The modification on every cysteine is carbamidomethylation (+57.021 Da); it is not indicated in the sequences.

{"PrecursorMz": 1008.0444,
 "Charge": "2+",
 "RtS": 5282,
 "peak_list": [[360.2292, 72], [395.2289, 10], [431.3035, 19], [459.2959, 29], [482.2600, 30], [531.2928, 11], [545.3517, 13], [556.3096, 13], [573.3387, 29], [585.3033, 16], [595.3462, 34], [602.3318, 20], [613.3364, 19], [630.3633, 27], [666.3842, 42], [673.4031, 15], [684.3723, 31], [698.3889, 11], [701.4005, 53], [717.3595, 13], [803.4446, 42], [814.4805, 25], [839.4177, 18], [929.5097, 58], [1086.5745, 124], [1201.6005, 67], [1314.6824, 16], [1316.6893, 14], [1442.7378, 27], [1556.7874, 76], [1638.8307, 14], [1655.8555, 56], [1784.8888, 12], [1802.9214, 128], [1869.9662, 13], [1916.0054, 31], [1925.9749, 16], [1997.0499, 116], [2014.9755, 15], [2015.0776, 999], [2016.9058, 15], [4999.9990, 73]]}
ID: VLFVNGAIDPWHALSFTK
Chance of being right: 99%
Alternatives: n/a
Intensity explained: 85% | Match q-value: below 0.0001
Interpreted peaks: 360.2292: b3, 395.2289: y3, 431.3035: a4, 459.2959: b4, 482.2600: y4, 556.3096: b5-NH3, 573.3387: b5, 595.3462: y5, 613.3364: b6-NH3, 630.3633: b6, 666.3842: y6, 673.4031: a7, 684.3723: b7-NH3, 701.4005: b7, 803.4446: y7, 814.4805: b8, 929.5097: b9, 1086.5745: y9, 1201.6005: y10, 1314.6824: y11, 1442.7378: y13, 1556.7874: y14, 1638.8307: y15-NH3, 1655.8555: y15, 1802.9214: y16, 1916.0054: y17, 2015.0776: precursor

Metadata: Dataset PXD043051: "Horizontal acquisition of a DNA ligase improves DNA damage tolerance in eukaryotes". The specimen is from Adineta vaga. Sample conditions: material: whole animal soluble protein extract. The proteins had been digested by trypsin. Mass spectrometer used: timsTOF Pro.